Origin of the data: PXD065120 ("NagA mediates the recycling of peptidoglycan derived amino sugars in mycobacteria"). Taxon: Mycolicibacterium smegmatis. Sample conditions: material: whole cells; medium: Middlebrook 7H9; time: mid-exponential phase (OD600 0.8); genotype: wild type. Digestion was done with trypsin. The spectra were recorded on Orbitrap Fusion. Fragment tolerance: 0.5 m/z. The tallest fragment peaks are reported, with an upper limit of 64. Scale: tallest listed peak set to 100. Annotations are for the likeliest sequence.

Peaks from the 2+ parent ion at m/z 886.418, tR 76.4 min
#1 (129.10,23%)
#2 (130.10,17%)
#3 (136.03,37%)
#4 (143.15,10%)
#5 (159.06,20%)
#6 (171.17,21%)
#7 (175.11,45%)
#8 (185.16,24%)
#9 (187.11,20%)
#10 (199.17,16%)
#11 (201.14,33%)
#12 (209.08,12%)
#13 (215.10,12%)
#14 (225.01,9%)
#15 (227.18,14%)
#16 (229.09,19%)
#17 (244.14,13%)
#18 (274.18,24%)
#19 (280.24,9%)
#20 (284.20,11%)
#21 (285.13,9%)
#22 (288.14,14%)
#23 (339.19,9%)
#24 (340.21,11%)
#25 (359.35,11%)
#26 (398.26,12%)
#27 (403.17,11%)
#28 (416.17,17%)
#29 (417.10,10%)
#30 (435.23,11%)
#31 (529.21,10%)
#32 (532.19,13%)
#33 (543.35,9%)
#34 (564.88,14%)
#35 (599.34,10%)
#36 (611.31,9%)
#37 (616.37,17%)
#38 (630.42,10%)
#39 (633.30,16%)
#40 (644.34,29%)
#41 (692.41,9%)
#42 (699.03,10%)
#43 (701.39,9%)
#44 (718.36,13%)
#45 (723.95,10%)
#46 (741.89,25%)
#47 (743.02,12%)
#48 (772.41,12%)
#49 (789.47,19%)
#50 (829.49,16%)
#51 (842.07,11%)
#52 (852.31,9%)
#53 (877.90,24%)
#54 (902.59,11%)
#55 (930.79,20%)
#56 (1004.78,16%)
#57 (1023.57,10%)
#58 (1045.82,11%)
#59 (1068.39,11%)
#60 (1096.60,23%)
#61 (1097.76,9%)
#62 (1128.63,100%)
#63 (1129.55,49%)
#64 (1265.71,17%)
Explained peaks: y1 (175.11) | y2 (274.18) | y3 (403.17) | y4 (532.19) | y5 (718.36) | y6 (789.47) | y7 (902.59) | y9 (1128.63) | y9++ (564.88) | y10 (1265.71) | b2 (229.09) | b5 (644.34) | y5-NH3 (701.39) | b7-H2O (852.31) | a2 (201.14) | a5 (616.37) | y6-NH3 or y12++ (772.41) | Imm-Y (136.03) | Imm-W (159.06) | y9 13C (1129.55)
Top hit: DLYDHPEIAWEEVR
Reliability: almost certain
Other candidates: none
Modified residues: none | Backbone bonds with an ion: 10 of 13